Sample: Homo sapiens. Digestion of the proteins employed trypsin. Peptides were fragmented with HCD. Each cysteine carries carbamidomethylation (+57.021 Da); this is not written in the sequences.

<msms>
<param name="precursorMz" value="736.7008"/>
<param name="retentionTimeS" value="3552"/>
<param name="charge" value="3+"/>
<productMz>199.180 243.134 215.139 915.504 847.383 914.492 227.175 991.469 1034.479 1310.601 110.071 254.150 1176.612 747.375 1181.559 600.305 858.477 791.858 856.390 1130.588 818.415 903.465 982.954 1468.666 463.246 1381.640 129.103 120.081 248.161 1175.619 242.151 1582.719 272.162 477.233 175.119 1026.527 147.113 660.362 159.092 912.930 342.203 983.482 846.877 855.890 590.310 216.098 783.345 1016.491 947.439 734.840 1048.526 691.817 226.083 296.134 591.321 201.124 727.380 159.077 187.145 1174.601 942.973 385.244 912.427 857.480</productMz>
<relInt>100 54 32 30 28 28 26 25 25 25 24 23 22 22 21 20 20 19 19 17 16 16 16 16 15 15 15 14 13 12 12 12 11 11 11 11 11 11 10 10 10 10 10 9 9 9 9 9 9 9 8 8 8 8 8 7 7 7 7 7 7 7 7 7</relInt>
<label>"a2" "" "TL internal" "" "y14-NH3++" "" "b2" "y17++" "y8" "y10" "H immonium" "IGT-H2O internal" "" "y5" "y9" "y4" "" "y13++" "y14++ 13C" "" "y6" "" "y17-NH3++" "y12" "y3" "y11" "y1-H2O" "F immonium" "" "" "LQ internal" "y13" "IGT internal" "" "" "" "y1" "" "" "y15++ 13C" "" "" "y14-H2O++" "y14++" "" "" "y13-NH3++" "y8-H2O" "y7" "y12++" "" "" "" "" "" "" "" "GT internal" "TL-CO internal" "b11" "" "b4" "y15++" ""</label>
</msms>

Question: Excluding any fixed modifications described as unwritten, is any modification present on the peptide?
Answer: No, there is none to report.

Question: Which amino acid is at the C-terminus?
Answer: Lysine, i.e. K.

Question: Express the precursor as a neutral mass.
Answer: Take the m/z, subtract 1.00728, multiply what remains by 3, and you get 2207.081 Da.

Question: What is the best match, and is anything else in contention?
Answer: IIGTLQNSAEFSEAFHCRK (secure)

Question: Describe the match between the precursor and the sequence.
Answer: The error is +0.6 ppm, given a calculated m/z of 736.7004.